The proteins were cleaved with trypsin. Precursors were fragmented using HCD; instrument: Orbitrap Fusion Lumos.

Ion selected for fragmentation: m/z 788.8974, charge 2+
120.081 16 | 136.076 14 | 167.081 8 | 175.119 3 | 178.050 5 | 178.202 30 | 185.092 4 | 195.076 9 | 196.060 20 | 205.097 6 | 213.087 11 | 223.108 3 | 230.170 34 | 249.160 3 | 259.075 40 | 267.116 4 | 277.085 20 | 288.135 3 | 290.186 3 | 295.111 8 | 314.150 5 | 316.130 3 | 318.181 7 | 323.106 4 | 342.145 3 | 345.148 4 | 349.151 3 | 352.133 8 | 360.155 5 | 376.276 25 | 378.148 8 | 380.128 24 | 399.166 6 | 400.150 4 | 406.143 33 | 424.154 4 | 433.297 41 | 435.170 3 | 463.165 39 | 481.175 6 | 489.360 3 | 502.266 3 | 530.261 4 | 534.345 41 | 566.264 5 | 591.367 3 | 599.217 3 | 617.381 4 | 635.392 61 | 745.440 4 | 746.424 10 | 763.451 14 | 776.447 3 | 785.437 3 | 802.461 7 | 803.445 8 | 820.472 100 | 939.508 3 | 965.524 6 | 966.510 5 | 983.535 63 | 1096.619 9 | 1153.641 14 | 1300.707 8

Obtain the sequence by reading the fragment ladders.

Neutral mass 1575.780 Da (precursor m/z 788.8974, 2+).

The y ions, taken from the C-terminus, build up from water plus a proton (19.018):
y1 376.276: +357.258 = K(+229.16)
y2 433.297: +57.021 = G
y3 534.345: +101.048 = T
y4 635.392: +101.047 = T
y5 763.451: +128.059 = Q
y6 820.472: +57.021 = G
y7 983.535: +163.063 = Y
y8 1096.619: +113.084 = L/I
y9 1153.641: +57.022 = G
y10 1300.707: +147.066 = F
Subtracting the last y ion from MH+: 276.08 = a mass that would fit E + M(+15.99)

Beginning at a proton (1.007), read the b ions from the N-terminus:
b2 277.085: +276.078 = a mass that would fit E + M(+15.99)
b3 424.154: +147.069 = F
b4 481.175: +57.021 = G

From these steps alone: [276.078]FGLYGQTTGK(tmt). L = Leu or Ile.

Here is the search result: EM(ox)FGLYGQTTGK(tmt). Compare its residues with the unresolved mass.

- EM(ox): calculated 276.078, observed 276.078
Peptide mass: 1575.781 Da (calculated).

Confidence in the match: 99%
What each peak is: 120.081 -> immonium F; 136.076 -> immonium Y; 205.097 -> FG internal; 213.087 -> b(2)-64; 230.170 -> whole tag; 259.075 -> b(2)-18; 267.116 -> M(ox)F-28 internal; 277.085 -> b(2); 295.111 -> M(ox)F internal; 318.181 -> FGL internal; 349.151 -> YGQ internal; 352.133 -> M(ox)FG internal; 360.155 -> b(3)-64; 376.276 -> y(1); 406.143 -> b(3)-18; 424.154 -> b(3); 433.297 -> y(2); 463.165 -> b(4)-18; 481.175 -> b(4); 530.261 -> b(5)-64; 534.345 -> y(3); 617.381 -> y(4)-18; 635.392 -> y(4); 745.440 -> y(5)-18; 746.424 -> y(5)-17; 763.451 -> y(5); 802.461 -> y(6)-18; 803.445 -> y(6)-17; 820.472 -> y(6); 965.524 -> y(7)-18; 966.510 -> y(7)-17; 983.535 -> y(7); 1096.619 -> y(8); 1153.641 -> y(9); 1300.707 -> y(10)